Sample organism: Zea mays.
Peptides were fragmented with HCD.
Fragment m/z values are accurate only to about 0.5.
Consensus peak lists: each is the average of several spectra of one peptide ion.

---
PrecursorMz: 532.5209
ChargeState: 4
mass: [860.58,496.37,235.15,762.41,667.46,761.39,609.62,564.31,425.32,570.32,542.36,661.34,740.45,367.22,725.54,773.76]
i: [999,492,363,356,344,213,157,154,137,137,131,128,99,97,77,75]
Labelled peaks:
- 425.32: y3
- 496.37: y4
- 860.58: y8
- 725.54: y13^2
- 564.31: b5
- 609.62: y11-18^2
- 773.76: y14-18^2
- 661.34: b6-17
- 761.39: b7-18
- 762.41: b7-17
Match: YGLDDNTIDFIGHAVALHR
Probability correct: 90%
PTMs: none
Elemental formula: C95H143N27O29
Theoretical neutral mass: 2126.0545 Da
Order not shown by the fragments: Y1-D5, T7-I11, G12-V15, L17-R19